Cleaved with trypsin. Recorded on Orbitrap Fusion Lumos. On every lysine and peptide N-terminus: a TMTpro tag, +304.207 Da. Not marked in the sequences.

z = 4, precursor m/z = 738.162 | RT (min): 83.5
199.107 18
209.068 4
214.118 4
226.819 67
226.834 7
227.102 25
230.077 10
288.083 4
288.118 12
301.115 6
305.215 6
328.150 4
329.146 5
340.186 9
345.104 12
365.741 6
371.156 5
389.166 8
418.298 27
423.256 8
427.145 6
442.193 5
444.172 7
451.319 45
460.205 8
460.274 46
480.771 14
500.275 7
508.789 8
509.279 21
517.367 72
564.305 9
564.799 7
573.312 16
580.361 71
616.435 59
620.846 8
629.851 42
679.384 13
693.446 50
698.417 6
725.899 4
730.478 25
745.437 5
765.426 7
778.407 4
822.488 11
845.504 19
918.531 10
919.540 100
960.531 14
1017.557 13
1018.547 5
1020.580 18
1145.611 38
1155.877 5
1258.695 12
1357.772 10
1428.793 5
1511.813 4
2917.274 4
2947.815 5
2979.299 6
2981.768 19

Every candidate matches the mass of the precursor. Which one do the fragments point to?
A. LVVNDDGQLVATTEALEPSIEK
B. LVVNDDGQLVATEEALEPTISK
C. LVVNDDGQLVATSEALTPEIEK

C.

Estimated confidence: 0.99
Fragment assignments: 199.107 -> int TP; 214.118 -> int VN; 227.102 -> int PE; 230.077 -> int ND; 288.083 -> int DDG; 288.118 -> int SEA; 301.115 -> int DGQ; 305.215 -> cleaved tag; 328.150 -> int TPE; 329.146 -> int VND; 340.186 -> int PEI; 345.104 -> int NDD; 389.166 -> int ATSE; 418.298 -> b1; 444.172 -> int VNDD; 451.319 -> y1; 460.274 -> y5++; 517.367 -> b2; 580.361 -> y2; 616.435 -> b3; 693.446 -> y3; 730.478 -> b4; 822.488 -> y4; 845.504 -> b5; 919.540 -> y5; 960.531 -> b6; 1017.557 -> b7; 1020.580 -> y6; 1145.611 -> b8; 1258.695 -> b9; 1357.772 -> b10; 1428.793 -> b11